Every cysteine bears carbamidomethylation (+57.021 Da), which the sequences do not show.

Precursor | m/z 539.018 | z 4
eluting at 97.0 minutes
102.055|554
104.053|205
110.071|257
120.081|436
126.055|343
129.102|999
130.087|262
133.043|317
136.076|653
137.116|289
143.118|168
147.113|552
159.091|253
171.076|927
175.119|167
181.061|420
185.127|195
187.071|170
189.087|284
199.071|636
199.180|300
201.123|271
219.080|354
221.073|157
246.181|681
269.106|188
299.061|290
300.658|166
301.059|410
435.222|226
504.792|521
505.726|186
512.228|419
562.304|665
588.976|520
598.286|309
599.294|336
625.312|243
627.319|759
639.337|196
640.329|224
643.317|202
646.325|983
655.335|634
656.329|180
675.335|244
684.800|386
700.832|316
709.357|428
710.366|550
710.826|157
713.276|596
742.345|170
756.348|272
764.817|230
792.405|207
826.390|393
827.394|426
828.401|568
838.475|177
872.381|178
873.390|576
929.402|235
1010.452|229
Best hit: ESGN(deam)GRELGEDGLKAYTEVK 95%
Backbone bonds with an ion: 12 of 19 | Organism: Homo sapiens | Residues the ladder does not order: G5-L8, G9-E10, G12-L13, Y16-E18
What each peak is:
a1 102.055
y1-H2O 129.102
y1-NH3 130.087
immonium Y 136.076
y1 147.113
a2 189.087
b2-H2O 199.071
y2 246.181
y9²⁺ 504.792
y10²⁺ 562.304
y16³⁺ 588.976
y17³⁺ 627.319
y5 639.337
y18³⁺ 646.325
y12²⁺ 655.335
y19³⁺ 675.335
y6 710.366
y7 838.475

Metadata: organism=Homo sapiens. Sample details: material: prostate tissue, FFPE radical prostatectomy; extract: whole cell protein extract, FASP digest; method: super-SILAC spike-in, SAX fractionation, Q Exactive. Digested with trypsin. These are HCD spectra.